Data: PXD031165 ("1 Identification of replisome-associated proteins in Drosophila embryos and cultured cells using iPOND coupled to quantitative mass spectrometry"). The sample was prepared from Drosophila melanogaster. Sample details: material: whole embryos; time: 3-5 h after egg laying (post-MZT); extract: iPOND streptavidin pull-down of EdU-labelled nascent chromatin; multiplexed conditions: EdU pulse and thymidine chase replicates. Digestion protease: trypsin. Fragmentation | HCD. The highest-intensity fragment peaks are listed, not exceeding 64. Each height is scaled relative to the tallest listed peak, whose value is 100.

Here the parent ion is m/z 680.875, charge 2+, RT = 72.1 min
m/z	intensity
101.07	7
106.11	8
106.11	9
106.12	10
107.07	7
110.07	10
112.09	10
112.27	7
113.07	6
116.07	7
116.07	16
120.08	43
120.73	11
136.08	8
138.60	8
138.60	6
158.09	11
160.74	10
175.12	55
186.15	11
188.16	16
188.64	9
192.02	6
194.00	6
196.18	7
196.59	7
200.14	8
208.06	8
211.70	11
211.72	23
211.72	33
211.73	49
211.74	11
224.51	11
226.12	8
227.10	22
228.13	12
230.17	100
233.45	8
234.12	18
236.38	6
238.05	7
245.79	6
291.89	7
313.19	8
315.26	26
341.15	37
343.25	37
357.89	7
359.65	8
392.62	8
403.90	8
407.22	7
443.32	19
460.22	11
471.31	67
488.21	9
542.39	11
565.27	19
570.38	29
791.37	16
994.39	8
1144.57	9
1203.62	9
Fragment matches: 175.12 -> y1 +R, 565.27 -> y4 +NFE, 791.37 -> y6 +PE, 343.25 -> b1 +(tmt)-L, 471.31 -> b2 +Q, 570.38 -> b3 +V, 158.09 -> y1-NH3, 315.26 -> a1, 443.32 -> a2, 542.39 -> a3, 341.15 -> int(PEN), 488.21 -> int(PENF), 101.07 -> immonium Q, 112.09 -> immonium R-NH3, 120.08 -> immonium F, 230.17 -> whole tag
Putative peptide: (tmt)-LQVPENFER (fairly high, 95%)
Molecular formula: C58[13C]4H98N15[15N]O18
Calculated monoisotopic mass: 1359.7350 Da
Explained intensity: 49%
Bond coverage: 5 of 8
Measured neutral mass: 1359.735 Da